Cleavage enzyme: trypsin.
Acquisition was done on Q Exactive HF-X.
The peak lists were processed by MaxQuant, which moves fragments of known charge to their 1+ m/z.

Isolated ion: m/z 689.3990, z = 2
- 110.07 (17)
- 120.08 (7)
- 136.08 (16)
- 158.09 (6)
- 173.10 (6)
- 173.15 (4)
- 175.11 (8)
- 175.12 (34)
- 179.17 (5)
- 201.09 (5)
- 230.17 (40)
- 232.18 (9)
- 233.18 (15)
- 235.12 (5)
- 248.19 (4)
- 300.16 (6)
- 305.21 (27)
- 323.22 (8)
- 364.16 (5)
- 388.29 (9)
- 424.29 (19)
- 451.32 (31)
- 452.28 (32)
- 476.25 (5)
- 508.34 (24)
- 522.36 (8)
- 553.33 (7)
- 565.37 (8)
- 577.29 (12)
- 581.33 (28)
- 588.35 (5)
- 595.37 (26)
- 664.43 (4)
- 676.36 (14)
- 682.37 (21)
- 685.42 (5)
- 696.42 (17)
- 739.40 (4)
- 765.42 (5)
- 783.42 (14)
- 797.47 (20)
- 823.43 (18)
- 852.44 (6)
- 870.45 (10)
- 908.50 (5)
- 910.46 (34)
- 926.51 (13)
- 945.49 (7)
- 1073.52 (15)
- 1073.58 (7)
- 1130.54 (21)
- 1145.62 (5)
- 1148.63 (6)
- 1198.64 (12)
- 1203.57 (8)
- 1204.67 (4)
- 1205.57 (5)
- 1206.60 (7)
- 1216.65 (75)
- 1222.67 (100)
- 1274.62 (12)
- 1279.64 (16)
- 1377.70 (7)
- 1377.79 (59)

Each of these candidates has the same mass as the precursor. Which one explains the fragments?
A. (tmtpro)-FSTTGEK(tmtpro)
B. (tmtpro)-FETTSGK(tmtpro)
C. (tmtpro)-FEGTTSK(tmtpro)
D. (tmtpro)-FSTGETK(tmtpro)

Selected: B, (tmtpro)-FETTSGK(tmtpro). Matches (b and y ions) = 3 for A, 11 for B, 6 for C and 3 for D.

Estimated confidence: 99%
Marked peaks: imm. F at 120.08 | cleaved tag at 305.21 | a1 at 424.29 | y1 at 451.32 | b1 at 452.28 | y2 at 508.34 | a2 at 553.33 | b2 at 581.33 | y3 at 595.37 | b3 at 682.37 | y4 at 696.42 | b4-18 at 765.42 | b4 at 783.42 | y5 at 797.47 | b5-18 at 852.44 | b5 at 870.45 | y6-18 at 908.50 | y6 at 926.51 | p at 1377.79